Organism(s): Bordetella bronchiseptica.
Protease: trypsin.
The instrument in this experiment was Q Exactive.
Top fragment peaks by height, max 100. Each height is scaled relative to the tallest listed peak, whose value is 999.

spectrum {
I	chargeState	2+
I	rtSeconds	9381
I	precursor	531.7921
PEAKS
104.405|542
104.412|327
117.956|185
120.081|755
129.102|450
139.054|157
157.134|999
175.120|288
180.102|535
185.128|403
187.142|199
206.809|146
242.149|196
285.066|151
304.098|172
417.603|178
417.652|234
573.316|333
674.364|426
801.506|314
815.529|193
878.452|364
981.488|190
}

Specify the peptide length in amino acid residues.
It contains 10 residues.

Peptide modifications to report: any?
No modifications to list.

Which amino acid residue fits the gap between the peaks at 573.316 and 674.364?
That is a gap of 101.048, so it matches threonine (T) (residue mass 101.048).

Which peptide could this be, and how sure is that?
ALGFTGPMLR (high, 99%)

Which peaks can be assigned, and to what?
120.081 [immonium F]; 157.134 [a2]; 175.120 [y1]; 185.128 [b2]; 242.149 [b3]; 573.316 [y5]; 674.364 [y6]; 878.452 [y8]

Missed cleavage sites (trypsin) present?
Zero.

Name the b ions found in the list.
b2 and b3.